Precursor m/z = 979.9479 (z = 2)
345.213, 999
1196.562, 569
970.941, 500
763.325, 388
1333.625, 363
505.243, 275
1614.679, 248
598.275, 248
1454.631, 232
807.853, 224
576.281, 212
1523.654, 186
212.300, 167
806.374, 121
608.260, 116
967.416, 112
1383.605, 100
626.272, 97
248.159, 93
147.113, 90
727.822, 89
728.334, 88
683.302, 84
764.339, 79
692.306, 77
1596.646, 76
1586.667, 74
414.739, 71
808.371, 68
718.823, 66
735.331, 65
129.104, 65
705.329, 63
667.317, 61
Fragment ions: 147.113 is y1 +K, 248.159 is y2 +T, 345.213 is y3 +P, 505.243 is y4 +C[Carbamidomethyl], 576.281 is y5 +A, 705.329 is y6 +E, 806.374 is y7 +T, 1196.562 is y11, 1333.625 is y12 +H, 667.317 is y12^2+, 626.272 is b6, 763.325 is b7 +H, 967.416 is b9 +GF, 1383.605 is b13, 692.306 is b13^2+, 1454.631 is b14 +A, 727.822 is b14^2+, 1614.679 is b15 +C[Carbamidomethyl], 807.853 is b15^2+, 129.104 is y1-18, 608.260 is b6-18, 683.302 is b13-18^2+, 718.823 is b14-18^2+, 1596.646 is b15-18, 598.275 is a6, 735.331 is a7, 970.941 is parent-18^2+
Top candidate: TGWSGHHGFSVTEAC[Carbamidomethyl]PTK
Probability: 0.99
Mods: carbamidomethylation on C15; Theoretical neutral mass: 1957.8741 Da; Precursor error: +3.6 ppm; Matched intensity: 88%; Backbone bonds with an ion: 10 of 17; Protein: Sugar ABC transporter, periplasmic sugar-binding protein (BruAb1_0230, Q57FE7); Taxon: Brucella abortus; Precursor neutral mass: 1957.881 Da; Stretches of unproven order: T1-H6, G8-F9, S10-V11

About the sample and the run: The sample was sourced from Brucella abortus. Peptides were generated by digestion with trypsin. Analysis was carried out on Q Exactive.